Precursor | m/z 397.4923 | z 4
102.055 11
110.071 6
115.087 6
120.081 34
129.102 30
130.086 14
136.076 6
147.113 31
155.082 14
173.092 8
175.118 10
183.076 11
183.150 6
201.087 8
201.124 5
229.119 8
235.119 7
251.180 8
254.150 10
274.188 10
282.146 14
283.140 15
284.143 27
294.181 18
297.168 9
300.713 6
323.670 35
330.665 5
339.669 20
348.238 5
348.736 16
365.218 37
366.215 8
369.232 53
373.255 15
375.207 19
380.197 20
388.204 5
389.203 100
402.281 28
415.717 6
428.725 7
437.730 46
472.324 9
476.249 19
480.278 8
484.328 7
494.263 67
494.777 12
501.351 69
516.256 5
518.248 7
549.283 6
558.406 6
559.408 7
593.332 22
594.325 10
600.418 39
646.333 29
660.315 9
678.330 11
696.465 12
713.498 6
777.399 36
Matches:
#1 HRPGETVPLVVVRK (99%)
Modifications: none; Chemical formula: C71H123N23O18; Calculated monoisotopic mass: 1585.9416 Da; Precursor error: -1.0 ppm; Intensity explained: 46%; Bond coverage: 7 of 13; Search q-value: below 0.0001; Protein match: Peptidase S1 and S6 chymotrypsin/Hap (Amuc_0176, B2ULX6); Location: 293-306; Taxon: Akkermansia muciniphila; Observed mass: 1585.940 Da
Fragment assignments: E immonium = 102.055, H immonium = 110.071, y1-H2O = 129.102, y1-NH3 = 130.086, y1 = 147.113, int(PG) = 155.082, int(TV) = 201.124, y4(2+) = 251.180, y5(2+) = 300.713, b6-H2O(2+) = 330.665, b6(2+) = 339.669, b7-H2O(2+) = 380.197, b7(2+) = 389.203, y3 = 402.281, b8-H2O(2+) = 428.725, b8(2+) = 437.730, y4-NH3 = 484.328, y4 = 501.351, y5 = 600.418, b6-H2O = 660.315, b6 = 678.330, y6 = 713.498, b7 = 777.399

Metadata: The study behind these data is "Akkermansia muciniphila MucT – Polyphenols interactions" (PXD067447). Material from Akkermansia muciniphila ATCC BAA-835 was analysed. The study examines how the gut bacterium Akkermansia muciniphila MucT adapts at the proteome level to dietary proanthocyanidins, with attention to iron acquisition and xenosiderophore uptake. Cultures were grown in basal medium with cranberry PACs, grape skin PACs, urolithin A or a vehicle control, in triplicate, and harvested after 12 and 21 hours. Cell pellets lysed by sonication in Tris buffer, proteins reduced, alkylated and trypsin digested; peptides analysed by nanoLC-MS/MS on an nLC1000 with an Orbitrap Exploris 480. The sample: strain: MucT (ATCC BAA-835); material: cells; medium: basal medium; treatment: vehicle control; time: 12 h. The digest was prepared with trypsin. Fragmentation was carried out by HCD, with Orbitrap Exploris 480 as the instrument.